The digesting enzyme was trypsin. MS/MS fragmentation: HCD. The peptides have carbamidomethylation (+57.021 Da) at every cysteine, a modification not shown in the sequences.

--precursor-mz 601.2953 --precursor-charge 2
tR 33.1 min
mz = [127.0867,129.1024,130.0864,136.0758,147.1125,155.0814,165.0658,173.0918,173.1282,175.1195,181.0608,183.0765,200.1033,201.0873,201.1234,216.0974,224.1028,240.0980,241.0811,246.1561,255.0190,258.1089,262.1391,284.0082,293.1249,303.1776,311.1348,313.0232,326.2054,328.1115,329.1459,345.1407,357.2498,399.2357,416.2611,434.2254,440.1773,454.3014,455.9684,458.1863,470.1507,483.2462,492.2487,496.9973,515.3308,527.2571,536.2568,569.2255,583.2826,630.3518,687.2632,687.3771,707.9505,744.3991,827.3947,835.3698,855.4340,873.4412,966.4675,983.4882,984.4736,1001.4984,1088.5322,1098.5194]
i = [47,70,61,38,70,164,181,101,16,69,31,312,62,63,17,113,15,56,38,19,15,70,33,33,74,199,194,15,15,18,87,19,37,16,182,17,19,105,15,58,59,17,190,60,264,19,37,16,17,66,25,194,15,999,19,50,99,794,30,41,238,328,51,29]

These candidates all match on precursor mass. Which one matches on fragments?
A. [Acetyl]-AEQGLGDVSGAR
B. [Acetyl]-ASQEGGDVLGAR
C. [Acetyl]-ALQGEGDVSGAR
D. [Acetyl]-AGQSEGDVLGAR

The answer is B.

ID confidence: confident
Interpreted peaks:
- y1, 175.12
- y2, 246.16
- y3, 303.18
- y4, 416.26
- y5, 515.33
- y6, 630.35
- y7, 687.38
- y8, 744.40
- y9, 873.44
- y10, 1001.50
- y11, 1088.53
- b2, 201.09
- b3, 329.15
- b4, 458.19
- b7, 687.26
- y4-NH3, 399.24
- y9-H2O, 855.43
- y10-H2O, 983.49
- y10-NH3, 984.47
- y10-H2O(2+), 492.25
- y11-NH3(2+), 536.26
- b2-H2O, 183.08
- b3-H2O, 311.13
- b4-H2O, 440.18
- a2, 173.09
- SQ internal, 216.10
- QE-H2O internal, 240.10
- QE internal, 258.11
- SQE internal, 345.14